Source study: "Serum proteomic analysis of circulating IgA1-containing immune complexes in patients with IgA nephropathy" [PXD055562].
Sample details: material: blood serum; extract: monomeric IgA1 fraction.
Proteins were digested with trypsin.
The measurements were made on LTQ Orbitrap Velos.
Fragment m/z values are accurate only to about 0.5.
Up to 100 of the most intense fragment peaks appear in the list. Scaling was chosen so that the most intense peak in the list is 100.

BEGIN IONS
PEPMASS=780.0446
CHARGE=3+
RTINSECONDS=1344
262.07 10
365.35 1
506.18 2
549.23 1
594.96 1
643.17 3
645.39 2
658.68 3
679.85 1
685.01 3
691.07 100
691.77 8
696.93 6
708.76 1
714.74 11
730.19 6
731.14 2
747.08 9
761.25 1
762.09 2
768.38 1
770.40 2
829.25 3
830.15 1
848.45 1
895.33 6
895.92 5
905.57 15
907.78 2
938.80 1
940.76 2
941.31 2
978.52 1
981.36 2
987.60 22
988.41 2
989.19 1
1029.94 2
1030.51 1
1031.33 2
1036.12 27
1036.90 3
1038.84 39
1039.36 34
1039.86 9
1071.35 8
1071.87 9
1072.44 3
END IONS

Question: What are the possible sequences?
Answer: VPAPPSPQPATYTCVVSHEDSR
Confidence: high, 99%

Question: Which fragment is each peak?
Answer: 262.07 -> y2; 643.17 -> y5; 658.68 -> y18+++; 691.07 -> y19+++; 696.93 -> b14-H2O++; 714.74 -> y20+++; 730.19 -> y6; 731.14 -> y6 isotope; 747.08 -> y21+++; 829.25 -> y7; 830.15 -> y7 isotope; 895.33 -> y16++; 981.36 -> b19++; 987.60 -> y18++; 1031.33 -> y9; 1036.12 -> y19++; 1038.84 -> b20++; 1071.87 -> y20++

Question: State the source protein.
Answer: Immunoglobulin delta heavy chain (P0DOX3), residues 471 to 492; it is shared, with other genes numbering 1.

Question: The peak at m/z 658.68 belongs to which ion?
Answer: The ion y18+++ accounts for m/z 658.68: the last 18 residues (PSPQPATYTCVVSHEDSR), charge 3+.

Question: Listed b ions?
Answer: b19 and b20.